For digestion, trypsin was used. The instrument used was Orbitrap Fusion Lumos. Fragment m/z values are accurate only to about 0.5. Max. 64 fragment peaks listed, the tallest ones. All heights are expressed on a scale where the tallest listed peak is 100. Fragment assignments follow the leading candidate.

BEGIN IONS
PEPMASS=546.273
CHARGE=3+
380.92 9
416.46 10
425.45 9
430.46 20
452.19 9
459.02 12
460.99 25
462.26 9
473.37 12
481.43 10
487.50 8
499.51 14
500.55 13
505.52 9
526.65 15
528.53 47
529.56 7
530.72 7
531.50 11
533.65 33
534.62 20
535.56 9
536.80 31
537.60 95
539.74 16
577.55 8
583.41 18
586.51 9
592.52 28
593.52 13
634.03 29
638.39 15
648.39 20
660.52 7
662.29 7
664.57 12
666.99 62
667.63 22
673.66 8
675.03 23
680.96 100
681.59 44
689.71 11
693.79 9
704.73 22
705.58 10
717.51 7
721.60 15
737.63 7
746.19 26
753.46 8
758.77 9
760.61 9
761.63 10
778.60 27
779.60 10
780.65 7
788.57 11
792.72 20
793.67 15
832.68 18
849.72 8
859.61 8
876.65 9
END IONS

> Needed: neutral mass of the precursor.
It comes to 1635.797 Da, via (m/z − 1.00728) × 3.

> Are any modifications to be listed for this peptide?
Yes (oxidation on M13).

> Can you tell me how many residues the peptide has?
It has 16 residues.

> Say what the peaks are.
| m/z | ion |
|---|---|
| 425.45 | y9²⁺ |
| 460.99 | y10²⁺ |
| 717.51 | b6 |
| 430.46 | b8²⁺ |
| 459.02 | b9²⁺ |
| 487.50 | b10²⁺ |
| 530.72 | b11²⁺ |
| 746.19 | b15²⁺ |

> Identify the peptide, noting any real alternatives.
SKDEAWAAGGSGM(+15.99)LLK - high

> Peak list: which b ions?
b6, b8, b9, b10, b11 and b15.

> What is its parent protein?
Photosystem II stability/assembly factor (SELMODRAFT_228809, D8SFG9), residues 341 to 356; number of other genes with the same peptide: 1.

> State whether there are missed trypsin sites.
Number missed: 1, directly after K2.